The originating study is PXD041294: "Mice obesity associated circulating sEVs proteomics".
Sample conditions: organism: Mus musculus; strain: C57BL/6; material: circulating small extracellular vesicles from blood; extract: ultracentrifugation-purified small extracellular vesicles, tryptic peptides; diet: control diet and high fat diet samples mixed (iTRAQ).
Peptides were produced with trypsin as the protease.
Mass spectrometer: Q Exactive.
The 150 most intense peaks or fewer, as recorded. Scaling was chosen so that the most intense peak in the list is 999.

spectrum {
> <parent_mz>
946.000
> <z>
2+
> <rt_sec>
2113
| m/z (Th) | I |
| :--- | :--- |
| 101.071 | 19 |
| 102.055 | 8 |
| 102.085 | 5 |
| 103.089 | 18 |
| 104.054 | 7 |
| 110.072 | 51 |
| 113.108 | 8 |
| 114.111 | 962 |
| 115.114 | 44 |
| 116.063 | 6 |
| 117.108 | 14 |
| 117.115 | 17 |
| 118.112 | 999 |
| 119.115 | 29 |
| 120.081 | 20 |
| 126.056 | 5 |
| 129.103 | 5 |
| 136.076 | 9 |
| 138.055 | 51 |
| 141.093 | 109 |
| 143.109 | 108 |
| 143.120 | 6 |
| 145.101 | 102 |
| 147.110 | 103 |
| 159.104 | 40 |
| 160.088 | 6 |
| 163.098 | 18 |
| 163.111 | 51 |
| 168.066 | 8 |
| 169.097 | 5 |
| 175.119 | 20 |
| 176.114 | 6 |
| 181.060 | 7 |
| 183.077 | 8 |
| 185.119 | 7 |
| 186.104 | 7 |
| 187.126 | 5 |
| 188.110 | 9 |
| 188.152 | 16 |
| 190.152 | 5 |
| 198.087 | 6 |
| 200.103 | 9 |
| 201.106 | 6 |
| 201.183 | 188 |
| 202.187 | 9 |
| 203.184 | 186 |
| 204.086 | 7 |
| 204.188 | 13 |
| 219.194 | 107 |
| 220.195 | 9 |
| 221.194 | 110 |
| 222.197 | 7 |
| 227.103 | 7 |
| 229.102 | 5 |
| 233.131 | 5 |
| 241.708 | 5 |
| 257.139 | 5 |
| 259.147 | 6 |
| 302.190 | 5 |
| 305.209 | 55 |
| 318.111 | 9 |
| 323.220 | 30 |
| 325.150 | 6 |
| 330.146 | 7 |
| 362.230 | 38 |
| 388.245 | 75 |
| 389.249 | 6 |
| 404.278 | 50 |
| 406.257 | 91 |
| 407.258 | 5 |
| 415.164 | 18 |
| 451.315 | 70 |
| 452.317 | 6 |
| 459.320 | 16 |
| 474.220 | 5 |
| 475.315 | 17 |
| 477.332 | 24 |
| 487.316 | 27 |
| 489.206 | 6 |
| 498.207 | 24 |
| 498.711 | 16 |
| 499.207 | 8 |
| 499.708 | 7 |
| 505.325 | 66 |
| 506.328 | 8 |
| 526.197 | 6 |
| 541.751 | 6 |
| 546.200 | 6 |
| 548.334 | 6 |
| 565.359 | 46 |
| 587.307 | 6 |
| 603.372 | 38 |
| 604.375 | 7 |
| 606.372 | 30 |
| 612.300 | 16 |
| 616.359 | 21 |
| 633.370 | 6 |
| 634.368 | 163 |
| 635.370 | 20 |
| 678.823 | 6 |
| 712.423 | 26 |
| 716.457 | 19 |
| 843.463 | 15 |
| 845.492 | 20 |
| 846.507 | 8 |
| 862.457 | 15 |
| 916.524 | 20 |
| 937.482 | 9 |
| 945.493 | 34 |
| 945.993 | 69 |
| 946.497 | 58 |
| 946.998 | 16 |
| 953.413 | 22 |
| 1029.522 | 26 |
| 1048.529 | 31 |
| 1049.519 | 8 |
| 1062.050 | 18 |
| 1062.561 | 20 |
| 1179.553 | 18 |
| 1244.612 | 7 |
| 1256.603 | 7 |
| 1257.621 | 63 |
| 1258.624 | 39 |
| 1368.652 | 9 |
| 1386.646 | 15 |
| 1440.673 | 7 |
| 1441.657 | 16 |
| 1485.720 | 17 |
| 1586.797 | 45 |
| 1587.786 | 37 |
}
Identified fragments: 451.315 y1 +K[iTRAQ8plex]; 565.359 y2 +N; 712.423 y3 +F; 843.463 y4 +M; 1029.522 y6 +GE; 1257.621 y8 +PM; 1386.646 y9 +E; 1485.720 y10 +V; 406.257 b1 +[iTRAQ8plex]-T; 505.325 b2 +V; 634.368 b3 +E; 862.457 b5 +PM; 1048.529 b7 +GE; 1179.553 b8 +M; 1440.673 b10 +FN; 548.334 y2-NH3; 1368.652 y9-H2O; 487.316 b2-H2O; 616.359 b3-H2O; 477.332 a2; 606.372 a3; 937.482 parent-NH3(2+); 945.993 parent(2+); 318.111 internal-MGE; 415.164 internal-EPMG; 546.200 internal-PMGEM; 102.055 imm(E); 104.054 imm(M); 305.209 cleaved tag; 113.108 reporter ion; 114.111 reporter ion; 115.114 reporter ion; 117.108 reporter ion; 117.115 reporter ion; 118.112 reporter ion; 119.115 reporter ion; 407.258 b1 M+1; 452.317 y1 M+1; 506.328 b2 M+1; 635.370 b3 M+1; 946.497 parent(2+) M+1; 946.998 parent(2+) M+2; 1258.624 y8 M+1
Leading candidate: [iTRAQ8plex]-TVEPMGEMFNK[iTRAQ8plex] - 99%
Modified residues: an iTRAQ 8-plex tag on the N-terminus and an iTRAQ 8-plex tag on K11
Calculated mass: 1889.9841 Da
Share of listed intensity explained: 59%
Backbone bonds with an ion: 8 of 10
Observed mass: 1889.985 Da
Order not shown by the fragments: P4-M5, G6-E7